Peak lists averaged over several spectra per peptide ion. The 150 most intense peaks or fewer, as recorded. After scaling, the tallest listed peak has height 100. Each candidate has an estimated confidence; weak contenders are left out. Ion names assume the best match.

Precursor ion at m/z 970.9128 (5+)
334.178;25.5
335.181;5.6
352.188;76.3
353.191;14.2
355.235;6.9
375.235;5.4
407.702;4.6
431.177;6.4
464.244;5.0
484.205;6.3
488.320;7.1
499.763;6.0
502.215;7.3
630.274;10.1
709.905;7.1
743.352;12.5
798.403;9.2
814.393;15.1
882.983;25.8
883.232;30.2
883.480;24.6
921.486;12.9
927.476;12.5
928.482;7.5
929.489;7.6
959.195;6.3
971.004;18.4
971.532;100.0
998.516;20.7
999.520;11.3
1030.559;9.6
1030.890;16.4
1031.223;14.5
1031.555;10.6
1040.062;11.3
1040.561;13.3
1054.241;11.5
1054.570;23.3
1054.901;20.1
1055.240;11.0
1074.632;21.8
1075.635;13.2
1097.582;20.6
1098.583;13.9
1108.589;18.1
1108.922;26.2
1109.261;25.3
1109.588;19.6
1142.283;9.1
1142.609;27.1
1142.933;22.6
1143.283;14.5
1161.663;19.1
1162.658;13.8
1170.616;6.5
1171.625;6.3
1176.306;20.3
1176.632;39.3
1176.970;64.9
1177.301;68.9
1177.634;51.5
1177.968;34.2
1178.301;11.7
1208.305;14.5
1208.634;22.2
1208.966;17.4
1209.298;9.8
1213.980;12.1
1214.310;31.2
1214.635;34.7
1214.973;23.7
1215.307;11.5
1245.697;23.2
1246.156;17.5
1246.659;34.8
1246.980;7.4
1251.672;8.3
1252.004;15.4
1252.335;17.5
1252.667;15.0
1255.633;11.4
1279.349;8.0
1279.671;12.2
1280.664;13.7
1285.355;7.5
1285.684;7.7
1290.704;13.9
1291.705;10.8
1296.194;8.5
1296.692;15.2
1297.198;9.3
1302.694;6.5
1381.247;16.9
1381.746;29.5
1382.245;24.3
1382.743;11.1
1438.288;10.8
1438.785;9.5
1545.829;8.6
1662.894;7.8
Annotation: {"355.24": "internal ALAV", "375.24": "y3", "431.18": "b4", "484.21": "b5-18", "488.32": "y4", "502.22": "b5", "630.27": "b6", "709.91": "y12^2+", "743.35": "b7", "814.39": "b8", "927.48": "b9", "928.48": "b9 isotope", "929.49": "b9 2nd isotope", "998.52": "b10", "999.52": "b10 isotope", "1030.56": "y28^3+", "1030.89": "y28^3+ isotope", "1031.22": "y28^3+ 2nd isotope", "1031.56": "y28^3+ 3rd isotope", "1040.06": "y18^2+", "1040.56": "y18^2+ isotope", "1054.24": "y29^3+", "1054.57": "y29^3+ isotope", "1054.90": "y29^3+ 2nd isotope", "1055.24": "y29^3+ 3rd isotope", "1074.63": "y9", "1075.64": "y9 isotope", "1097.58": "b11", "1098.58": "b11 isotope", "1108.59": "y30^3+", "1108.92": "y30^3+ isotope", "1109.26": "y30^3+ 2nd isotope", "1109.59": "y30^3+ 3rd isotope", "1142.28": "y31^3+", "1142.61": "y31^3+ isotope", "1142.93": "y31^3+ 2nd isotope", "1143.28": "y31^3+ 3rd isotope", "1161.66": "y10", "1162.66": "y10 isotope", "1214.31": "y33^3+", "1214.64": "y33^3+ isotope", "1214.97": "y33^3+ 2nd isotope", "1215.31": "y33^3+ 3rd isotope", "1290.70": "y11", "1291.71": "y11 isotope", "1296.19": "y23^2+", "1296.69": "y23^2+ isotope", "1297.20": "y23^2+ 2nd isotope", "1381.25": "y25^2+", "1381.75": "y25^2+ isotope", "1382.25": "y25^2+ 2nd isotope", "1382.74": "y25^2+ 3rd isotope", "1662.89": "y14"}
Best candidate: SLDDAQIALAVIN(deam)TTYASQIGLTPAKDGIFVEDKESPYVNLIVTR
Est. probability: 0.98
Modifications: deamidation on N13; Elemental formula: C217H349N53O72; Calculated mass: 4849.5277 Da; Explained intensity: 45%; Cleavages seen: 23 of 44; Protein match: D-methionine-binding lipoprotein MetQ (metQ, P28635); Protein positions: 190-234

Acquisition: Species: Escherichia coli. MS/MS fragmentation: HCD.